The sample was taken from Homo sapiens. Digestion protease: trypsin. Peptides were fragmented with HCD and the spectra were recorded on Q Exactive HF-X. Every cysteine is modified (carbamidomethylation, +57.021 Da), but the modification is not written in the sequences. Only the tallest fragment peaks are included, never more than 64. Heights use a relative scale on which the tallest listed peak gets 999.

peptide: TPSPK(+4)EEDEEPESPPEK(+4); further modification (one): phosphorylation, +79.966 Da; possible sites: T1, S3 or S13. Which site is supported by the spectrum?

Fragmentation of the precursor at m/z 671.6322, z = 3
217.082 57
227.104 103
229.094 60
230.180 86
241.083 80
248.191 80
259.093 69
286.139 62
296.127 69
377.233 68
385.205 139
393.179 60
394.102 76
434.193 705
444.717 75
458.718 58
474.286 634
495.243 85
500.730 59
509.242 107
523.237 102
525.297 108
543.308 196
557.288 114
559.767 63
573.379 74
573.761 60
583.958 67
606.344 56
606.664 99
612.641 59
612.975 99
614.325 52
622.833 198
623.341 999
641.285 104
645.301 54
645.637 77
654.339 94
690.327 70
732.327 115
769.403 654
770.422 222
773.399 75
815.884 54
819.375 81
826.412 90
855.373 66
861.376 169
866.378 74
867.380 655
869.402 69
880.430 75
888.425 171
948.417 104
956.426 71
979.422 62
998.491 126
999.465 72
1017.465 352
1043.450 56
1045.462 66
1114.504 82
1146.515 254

Fits S13, not S3: y7++ at 434.193, y7+ at 867.380 and b9+ at 1017.465. The ion evidence from y7++ at 434.193, y7+ at 867.380 and b9+ at 1017.465 matches a modified S13 and not a modification on T1. The peptide is TPSPK(+4)EEDEEPES(ph)PPEK(+4); the site is S13.

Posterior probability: 99%
Fragment matches: EP internal = 227.104, PK(+4) internal = 230.180, EE-H2O internal = 241.083, EE internal = 259.093, b3+ = 286.139, y3+ = 377.233, y7-H3PO4++ = 385.205, PES(ph) internal = 394.102, y7++ = 434.193, b8++ = 444.717, y4+ = 474.286, b9-NH3++ = 500.730, b9++ = 509.242, y5-H3PO4+ = 543.308, b10++ = 573.761, y5+ = 641.285, y7-H3PO4+ = 769.403, b7+ = 773.399, y14-H2O++ = 855.373, y7+ = 867.380, b8+ = 888.425, y16++ = 956.426, b9-H2O+ = 999.465, b9+ = 1017.465, b10+ = 1146.515